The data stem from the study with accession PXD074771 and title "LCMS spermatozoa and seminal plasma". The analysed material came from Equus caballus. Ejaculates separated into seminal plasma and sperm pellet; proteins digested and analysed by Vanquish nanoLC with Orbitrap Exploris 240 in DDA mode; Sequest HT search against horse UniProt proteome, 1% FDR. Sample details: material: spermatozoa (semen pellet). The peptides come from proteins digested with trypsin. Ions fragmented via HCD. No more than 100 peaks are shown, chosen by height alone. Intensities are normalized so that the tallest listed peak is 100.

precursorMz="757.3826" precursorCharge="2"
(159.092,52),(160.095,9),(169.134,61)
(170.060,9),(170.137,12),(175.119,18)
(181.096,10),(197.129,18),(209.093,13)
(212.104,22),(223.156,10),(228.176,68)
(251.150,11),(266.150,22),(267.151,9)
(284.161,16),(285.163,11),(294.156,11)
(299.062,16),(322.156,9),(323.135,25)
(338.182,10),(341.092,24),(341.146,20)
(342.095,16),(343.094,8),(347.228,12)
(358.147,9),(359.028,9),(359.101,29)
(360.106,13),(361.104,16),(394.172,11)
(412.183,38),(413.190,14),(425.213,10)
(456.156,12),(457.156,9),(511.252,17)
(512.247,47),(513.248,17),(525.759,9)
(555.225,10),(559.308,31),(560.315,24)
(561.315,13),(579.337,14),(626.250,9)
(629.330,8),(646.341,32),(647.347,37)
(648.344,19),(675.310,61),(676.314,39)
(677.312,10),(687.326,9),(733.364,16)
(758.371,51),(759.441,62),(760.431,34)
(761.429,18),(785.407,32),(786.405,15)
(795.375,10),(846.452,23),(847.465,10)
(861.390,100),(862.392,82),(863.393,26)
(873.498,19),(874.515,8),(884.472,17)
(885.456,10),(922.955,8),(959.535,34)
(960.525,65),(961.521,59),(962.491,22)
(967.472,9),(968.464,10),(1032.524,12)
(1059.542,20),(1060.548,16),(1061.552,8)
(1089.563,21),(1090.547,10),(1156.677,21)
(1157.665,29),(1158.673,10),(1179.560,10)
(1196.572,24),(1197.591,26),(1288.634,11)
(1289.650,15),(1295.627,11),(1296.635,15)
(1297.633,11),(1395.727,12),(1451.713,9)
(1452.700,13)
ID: C[Pyro-carbamidomethyl]SQPVSILSPDSLK
Conf.: toss-up
Peak labels: y9 = 959.535 | y6 = 646.341 | y5 = 559.308 | b3 = 359.101 | b3-H2O = 341.092 | y5 isotope = 560.315 | b3 isotope = 360.106 | y5 2nd isotope = 561.315 | y3 = 347.228 | b4 = 456.156 | b5 = 555.225